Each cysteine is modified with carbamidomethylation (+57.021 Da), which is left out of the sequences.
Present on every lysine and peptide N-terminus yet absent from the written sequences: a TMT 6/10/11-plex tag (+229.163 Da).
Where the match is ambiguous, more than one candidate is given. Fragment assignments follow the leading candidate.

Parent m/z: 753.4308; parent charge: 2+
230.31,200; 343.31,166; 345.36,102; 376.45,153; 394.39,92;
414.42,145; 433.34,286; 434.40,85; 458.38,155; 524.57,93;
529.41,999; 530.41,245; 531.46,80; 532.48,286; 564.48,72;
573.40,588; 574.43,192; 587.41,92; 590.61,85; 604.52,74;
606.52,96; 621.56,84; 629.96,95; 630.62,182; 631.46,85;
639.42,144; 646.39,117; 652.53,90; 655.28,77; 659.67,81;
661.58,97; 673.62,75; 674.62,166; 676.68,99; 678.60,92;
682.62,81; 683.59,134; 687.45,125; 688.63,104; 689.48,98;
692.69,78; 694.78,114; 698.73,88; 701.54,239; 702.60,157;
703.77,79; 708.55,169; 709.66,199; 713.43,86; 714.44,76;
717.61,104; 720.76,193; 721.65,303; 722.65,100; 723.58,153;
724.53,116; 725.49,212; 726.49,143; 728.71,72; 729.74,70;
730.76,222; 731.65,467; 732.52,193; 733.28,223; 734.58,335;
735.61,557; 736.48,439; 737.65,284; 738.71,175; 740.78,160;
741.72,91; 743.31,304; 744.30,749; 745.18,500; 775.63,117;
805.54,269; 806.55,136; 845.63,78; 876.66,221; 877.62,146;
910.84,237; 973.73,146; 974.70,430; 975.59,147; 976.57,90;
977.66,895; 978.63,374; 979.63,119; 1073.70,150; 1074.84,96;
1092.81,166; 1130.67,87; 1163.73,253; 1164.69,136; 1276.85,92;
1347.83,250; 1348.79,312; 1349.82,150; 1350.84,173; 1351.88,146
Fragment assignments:
mz,ion
343.31,b1
376.45,y1
414.42,b2
433.34,y2
434.40,y2 isotope
529.41,b3
530.41,b3 isotope
532.48,y3
661.58,y4
673.62,a5
683.59,b5-H2O
701.54,b5
744.30,precursor-H2O²⁺
805.54,y6
806.55,y6 isotope
845.63,b7
876.66,y7
877.62,y7 isotope
974.70,b8
975.59,b8 isotope
977.66,y8
978.63,y8 isotope
1073.70,b9
1074.84,b9 isotope
1092.81,y9
1130.67,b10
1163.73,y10
1164.69,y10 isotope
Best candidate: LADTAGSEVGK - confident, 99%
Modified residues: only the fixed ones | Monoisotopic mass: 1504.8503 Da | Error: -2.1 ppm | Bond coverage: 9 of 10 | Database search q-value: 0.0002 | From protein: TIGR00297 family protein (Synpcc7942_0257, Q31RN0) | Residues: 134-144 | Measured neutral mass: 1504.847 Da

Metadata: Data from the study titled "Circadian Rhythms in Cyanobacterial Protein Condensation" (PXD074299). The material is from Synechococcus elongatus PCC 7942 = FACHB-805. Protein cleavage by trypsin. MS/MS on Orbitrap Fusion Lumos, fragmentation by CID. The fragment scans are low resolution (about ±0.5 m/z).